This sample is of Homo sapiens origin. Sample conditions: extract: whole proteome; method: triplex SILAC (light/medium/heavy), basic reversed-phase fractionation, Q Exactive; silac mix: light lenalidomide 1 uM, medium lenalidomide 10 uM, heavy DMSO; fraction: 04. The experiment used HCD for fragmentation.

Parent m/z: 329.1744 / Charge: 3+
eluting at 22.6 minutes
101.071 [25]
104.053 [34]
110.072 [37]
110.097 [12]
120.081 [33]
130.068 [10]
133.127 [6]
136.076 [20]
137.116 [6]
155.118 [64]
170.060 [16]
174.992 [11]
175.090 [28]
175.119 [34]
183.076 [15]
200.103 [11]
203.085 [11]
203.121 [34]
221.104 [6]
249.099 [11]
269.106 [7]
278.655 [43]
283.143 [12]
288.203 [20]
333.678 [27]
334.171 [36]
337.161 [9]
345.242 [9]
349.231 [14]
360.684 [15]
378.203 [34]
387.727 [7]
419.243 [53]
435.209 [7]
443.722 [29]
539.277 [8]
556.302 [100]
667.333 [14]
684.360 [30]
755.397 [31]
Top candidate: VMAQHMIR, probability 99%
Modifications: none; Elemental formula: C41H72N14O10S2; Precursor error: +1.7 ppm; Bond coverage: 7 of 7; Source protein: Large proline-rich protein BAG6 (BAG6, P46379); Protein positions: 167-174; Taxon: Homo sapiens; Measured neutral mass: 984.501 Da; Residues the ladder does not order: none
Annotated peaks:
101.07	Imm-Q
104.05	Imm-M
110.07	Imm-H
175.09	internal MA-CO
175.12	y1
200.10	internal AQ
203.09	internal MA
203.12	a2
269.11	internal HM
278.66	y4++
288.20	y2
334.17	y5-NH3++
337.16	internal AQH
378.20	y6++
419.24	y3
435.21	y7-NH3++
443.72	y7++
539.28	y4-NH3
556.30	y4
667.33	y5-NH3
684.36	y5
755.40	y6